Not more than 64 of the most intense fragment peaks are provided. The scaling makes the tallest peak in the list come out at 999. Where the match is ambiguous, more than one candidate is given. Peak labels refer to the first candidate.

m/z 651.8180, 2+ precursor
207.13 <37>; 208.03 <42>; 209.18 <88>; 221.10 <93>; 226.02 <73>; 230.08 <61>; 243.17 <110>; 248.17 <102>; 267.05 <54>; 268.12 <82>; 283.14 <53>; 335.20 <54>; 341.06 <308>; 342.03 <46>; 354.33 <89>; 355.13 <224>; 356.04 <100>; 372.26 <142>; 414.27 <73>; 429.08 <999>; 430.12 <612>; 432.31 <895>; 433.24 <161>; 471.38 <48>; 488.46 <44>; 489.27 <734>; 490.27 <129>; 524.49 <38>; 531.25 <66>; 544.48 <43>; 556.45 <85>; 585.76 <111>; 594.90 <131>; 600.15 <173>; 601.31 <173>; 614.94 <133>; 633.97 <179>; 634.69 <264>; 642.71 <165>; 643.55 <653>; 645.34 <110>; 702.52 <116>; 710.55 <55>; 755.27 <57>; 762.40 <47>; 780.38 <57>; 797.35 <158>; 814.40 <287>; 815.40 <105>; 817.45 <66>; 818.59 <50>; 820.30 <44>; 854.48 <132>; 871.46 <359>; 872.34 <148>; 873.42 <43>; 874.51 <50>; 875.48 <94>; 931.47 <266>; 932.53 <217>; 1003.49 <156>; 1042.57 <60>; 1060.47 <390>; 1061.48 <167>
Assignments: y2 248.17, y3 335.20, y4 432.31, y6 645.34, y7 817.45, y8 931.47, y9 1060.47, y10²⁺ 594.90, b2 243.17, b3 372.26, b7 871.46, y4-H2O 414.27, y9-H2O 1042.57, b3-H2O 354.33, b3-NH3 355.13, b6-NH3 755.27, b7-NH3 854.48, prec-H2O²⁺ 642.71, y4 iso1 433.24, b7 iso1 872.34, y9 iso1 1061.48
Leading candidate: NKEND(+57.02)NVPSTK
Certainty: moderate

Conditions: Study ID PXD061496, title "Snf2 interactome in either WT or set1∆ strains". Derived from Saccharomyces cerevisiae. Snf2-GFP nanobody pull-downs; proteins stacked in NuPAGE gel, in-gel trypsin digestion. The sample: material: Snf2-GFP affinity purification; extract: GFP nanobody pull-down, in-gel trypsin digest. Digestion of the proteins employed trypsin. Instrument used: Orbitrap Fusion. Fragment tolerance: 0.5 m/z.